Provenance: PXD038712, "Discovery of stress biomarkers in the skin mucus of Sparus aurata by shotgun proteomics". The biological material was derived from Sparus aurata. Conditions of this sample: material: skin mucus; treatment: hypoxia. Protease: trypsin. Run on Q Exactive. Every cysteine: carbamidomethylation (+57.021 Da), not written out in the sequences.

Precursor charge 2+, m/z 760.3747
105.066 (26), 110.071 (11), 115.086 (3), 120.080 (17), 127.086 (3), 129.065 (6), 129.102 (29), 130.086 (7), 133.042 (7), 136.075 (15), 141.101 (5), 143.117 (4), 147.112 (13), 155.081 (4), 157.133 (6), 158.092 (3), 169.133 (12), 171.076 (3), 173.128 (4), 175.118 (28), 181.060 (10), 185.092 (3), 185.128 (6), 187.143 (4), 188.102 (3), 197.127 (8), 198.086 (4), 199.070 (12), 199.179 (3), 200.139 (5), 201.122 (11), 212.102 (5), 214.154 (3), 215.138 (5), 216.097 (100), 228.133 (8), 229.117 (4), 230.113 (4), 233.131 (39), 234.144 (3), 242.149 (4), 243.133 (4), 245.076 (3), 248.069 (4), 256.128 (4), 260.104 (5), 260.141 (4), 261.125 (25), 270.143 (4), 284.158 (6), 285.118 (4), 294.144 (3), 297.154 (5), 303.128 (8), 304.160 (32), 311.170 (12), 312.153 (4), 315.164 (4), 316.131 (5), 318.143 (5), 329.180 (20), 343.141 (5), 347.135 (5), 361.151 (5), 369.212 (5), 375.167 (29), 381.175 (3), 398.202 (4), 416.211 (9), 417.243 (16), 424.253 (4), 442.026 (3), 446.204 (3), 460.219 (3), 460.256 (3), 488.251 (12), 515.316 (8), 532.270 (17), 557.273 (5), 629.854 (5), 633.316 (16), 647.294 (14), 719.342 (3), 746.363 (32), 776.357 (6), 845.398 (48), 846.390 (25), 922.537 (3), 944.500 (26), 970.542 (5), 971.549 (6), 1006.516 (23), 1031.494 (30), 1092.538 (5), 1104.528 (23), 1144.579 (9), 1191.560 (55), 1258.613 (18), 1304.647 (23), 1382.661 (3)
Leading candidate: SQLSCVVVDDIER (almost certain, 99%)
Chemical formula: C62H106N18O24S | Intensity explained: 41% | Backbone bonds with an ion: 10 of 12 | Organism: Sparus aurata | Neutral mass: 1518.735 Da | Residues the ladder does not order: S1-Q2
Annotated peaks: 133.042 (imm(C(cam))) | 158.092 (y1-NH3) | 175.118 (y1) | 188.102 (a2) | 198.086 (b2-H2O) | 199.070 (b2-NH3) | 216.097 (b2) | 304.160 (y2) | 311.170 (b3-H2O) | 312.153 (b3-NH3) | 329.180 (b3) | 343.141 (int(LSC-H2O)) | 347.135 (int(SCV)) | 361.151 (int(LSC)) | 398.202 (b4-H2O) | 416.211 (b4) | 417.243 (y3) | 446.204 (int(SCVV)) | 460.219 (int(LSCV)) | 532.270 (y4) | 647.294 (y5) | 746.363 (y6) | 944.500 (y8) | 1104.528 (y9) | 1191.560 (y10) | 1304.647 (y11)